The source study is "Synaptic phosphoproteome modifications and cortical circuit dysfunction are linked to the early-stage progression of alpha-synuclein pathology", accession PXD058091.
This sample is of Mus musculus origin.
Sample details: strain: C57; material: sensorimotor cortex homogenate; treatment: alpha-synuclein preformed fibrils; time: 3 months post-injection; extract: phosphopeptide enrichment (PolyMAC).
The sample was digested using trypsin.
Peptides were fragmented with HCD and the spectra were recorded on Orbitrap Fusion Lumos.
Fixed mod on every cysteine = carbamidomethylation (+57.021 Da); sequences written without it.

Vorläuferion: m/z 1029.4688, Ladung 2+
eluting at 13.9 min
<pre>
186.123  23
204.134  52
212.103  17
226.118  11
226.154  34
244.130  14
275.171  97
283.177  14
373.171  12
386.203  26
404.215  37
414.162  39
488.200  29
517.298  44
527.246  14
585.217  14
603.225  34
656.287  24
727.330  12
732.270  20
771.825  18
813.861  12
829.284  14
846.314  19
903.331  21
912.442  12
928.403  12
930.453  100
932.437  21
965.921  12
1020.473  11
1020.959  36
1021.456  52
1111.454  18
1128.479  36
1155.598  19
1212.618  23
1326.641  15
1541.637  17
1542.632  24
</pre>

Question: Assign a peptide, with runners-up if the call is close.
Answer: KDEDDENGPKPNSDLEAGK, probability 99%

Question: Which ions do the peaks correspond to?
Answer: 204.134 (y2), 275.171 (y3), 404.215 (y4), 517.298 (y5), 930.453 (y9), 1155.598 (y11), 1212.618 (y12), 244.130 (b2), 373.171 (b3), 488.200 (b4), 603.225 (b5), 732.270 (b6), 846.314 (b7), 903.331 (b8), 1128.479 (b10), 1541.637 (b14), 186.123 (y2-H2O), 386.203 (y4-H2O), 912.442 (y9-H2O), 226.118 (b2-H2O), 585.217 (b5-H2O), 829.284 (b7-NH3), 1111.454 (b10-NH3), 1020.473 (precursor-H2O++), 1020.959 (precursor-NH3++), 212.103 (internal PN), 226.154 (internal PK), 283.177 (internal GPK), 414.162 (internal PNSD), 527.246 (internal PNSDL), 656.287 (internal PNSDLE), 1021.456 (precursor-NH3++ isotope), 1542.632 (b14 isotope)

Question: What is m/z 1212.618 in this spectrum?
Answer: The peak at m/z 1212.618 is assigned to y12, which represents the last 12 residues (GPKPNSDLEAGK), charge 1+.

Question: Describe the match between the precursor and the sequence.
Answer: Since the calculated m/z is 1029.4665, the error works out to +2.2 ppm.

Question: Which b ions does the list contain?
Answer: b2, b3, b4, b5, b6, b7, b8, b10 and b14.